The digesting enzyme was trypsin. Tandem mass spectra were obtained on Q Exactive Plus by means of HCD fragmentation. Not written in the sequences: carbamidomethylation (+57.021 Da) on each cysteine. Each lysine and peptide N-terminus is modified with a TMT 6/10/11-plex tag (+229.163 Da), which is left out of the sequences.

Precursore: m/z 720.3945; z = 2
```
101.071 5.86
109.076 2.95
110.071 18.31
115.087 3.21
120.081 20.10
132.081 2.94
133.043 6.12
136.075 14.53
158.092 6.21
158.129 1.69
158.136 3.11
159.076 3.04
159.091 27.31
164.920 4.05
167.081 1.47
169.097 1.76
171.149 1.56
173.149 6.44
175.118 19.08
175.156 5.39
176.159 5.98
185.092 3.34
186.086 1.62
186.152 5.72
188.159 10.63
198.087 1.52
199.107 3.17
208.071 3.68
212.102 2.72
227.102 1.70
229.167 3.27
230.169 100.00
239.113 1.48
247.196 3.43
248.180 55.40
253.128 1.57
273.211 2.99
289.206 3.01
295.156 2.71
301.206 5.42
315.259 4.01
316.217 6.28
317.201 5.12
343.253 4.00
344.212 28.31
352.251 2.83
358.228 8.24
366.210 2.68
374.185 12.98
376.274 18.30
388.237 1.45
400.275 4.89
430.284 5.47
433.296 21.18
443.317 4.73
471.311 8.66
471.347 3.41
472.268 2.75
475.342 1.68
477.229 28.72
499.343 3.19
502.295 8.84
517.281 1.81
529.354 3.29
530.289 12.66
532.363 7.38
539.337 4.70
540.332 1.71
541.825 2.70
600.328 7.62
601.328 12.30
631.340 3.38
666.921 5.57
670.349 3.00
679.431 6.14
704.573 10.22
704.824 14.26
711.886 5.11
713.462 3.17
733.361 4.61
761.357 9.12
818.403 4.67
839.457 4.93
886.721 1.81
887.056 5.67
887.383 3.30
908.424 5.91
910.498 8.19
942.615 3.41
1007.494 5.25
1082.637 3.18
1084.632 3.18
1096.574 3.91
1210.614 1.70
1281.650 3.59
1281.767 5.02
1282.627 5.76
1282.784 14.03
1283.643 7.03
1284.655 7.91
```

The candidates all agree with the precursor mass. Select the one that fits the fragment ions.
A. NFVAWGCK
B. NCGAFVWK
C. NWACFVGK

C (NWACFVGK). b and y ions matched: 3 for A, 3 for B and 13 for C.

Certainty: 99%
Annotated peaks:
ion	m/z
tag ion	230.169
b1	344.212
imm W	159.091
y2	433.296
imm F	120.081
y1	376.274
b2	530.289
b3	601.328
b4	761.357
a2	502.295
y6	910.498
y3	532.363
a1	316.217
y4	679.431
imm C(cam)	133.043
b5	908.424
b6	1007.494
precursor-17(2+)	711.886
y5	839.457
a4	733.361
y7	1096.574